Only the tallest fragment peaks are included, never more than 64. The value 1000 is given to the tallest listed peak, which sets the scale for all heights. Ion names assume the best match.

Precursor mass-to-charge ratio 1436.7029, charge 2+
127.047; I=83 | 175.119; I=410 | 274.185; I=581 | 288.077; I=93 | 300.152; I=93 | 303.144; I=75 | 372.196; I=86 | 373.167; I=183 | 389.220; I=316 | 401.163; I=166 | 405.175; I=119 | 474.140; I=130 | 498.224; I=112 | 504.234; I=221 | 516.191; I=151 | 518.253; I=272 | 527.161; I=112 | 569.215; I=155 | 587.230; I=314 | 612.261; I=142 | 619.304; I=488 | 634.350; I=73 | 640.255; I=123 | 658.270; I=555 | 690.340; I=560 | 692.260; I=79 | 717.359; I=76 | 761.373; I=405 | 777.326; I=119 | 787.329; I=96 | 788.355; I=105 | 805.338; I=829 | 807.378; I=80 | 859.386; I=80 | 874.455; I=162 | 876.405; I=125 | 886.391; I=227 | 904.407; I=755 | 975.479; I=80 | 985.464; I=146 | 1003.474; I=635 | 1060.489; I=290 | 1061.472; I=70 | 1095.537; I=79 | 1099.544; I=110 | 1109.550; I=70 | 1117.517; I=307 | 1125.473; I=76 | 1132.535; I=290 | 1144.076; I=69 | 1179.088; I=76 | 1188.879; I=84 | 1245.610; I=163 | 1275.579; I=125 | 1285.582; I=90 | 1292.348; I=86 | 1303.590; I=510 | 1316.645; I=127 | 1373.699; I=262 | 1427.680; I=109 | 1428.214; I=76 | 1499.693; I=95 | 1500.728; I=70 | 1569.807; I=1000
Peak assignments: y1 +R = 175.119 | y2 +V = 274.185 | y3 +D = 389.220 | y4 +E = 518.253 | y5 +T = 619.304 | y6 +A = 690.340 | y7 +A = 761.373 | y8 +L = 874.455 | y10 +EE = 1132.535 | y11 +I = 1245.610 | y12 +A = 1316.645 | y13 +G = 1373.699 | y15 +PV = 1569.807 | y23^2 = 1179.088 | b3 +N[+0.9840]GD = 288.077 | b4 +I = 401.163 | b5 +D = 516.191 | b6 +A = 587.230 | b7 +A = 658.270 | b8 +F = 805.338 | b9 +V = 904.407 | b10 +V = 1003.474 | b11 +G = 1060.489 | b12 +G = 1117.517 | b13 +W = 1303.590 | b15 +PV = 1499.693 | y21-NH3^2 = 1099.544 | b6-H2O = 569.215 | b7-H2O = 640.255 | b8-H2O = 787.329 | b9-H2O = 886.391 | b10-H2O = 985.464 | b13-H2O = 1285.582 | a4 = 373.167 | a9 = 876.405 | a10 = 975.479 | parent-H2O^2 = 1427.680 | parent-NH3^2 = 1428.214 | int(IDA) = 300.152 | int(DAAF) = 405.175
Best hit: N[+0.9840]GDIDAAFVVGGWPVGAIEELAATEDVR
Reliability: 99%
Molecular formula: C127H194N32O44; Theoretical neutral mass: 2871.3927 Da; Cleavages seen: 23 of 27; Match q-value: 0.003; Source protein: C4-dicarboxylate ABC transporter substrate-binding protein (imp, I3R8S8); Protein's organism: Haloferax mediterranei

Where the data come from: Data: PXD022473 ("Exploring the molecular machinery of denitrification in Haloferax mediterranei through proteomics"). Organism(s): Haloferax mediterranei ATCC 33500. Recorded for this sample: strain: R-4 (ATCC 33500); material: membrane fraction (detergent micelles); genotype: wild type; treatment: anaerobic with 50 mM nitrate (denitrifying); time: 6 days anaerobic incubation; medium: 20% salt water with 0.5% yeast extract; extract: Triton X-100 solubilised membrane proteins; method: reversed-phase peptide LC, positive ESI QTOF, Auto MS/MS. The digest was prepared with trypsin. How were the ions fragmented? By CID.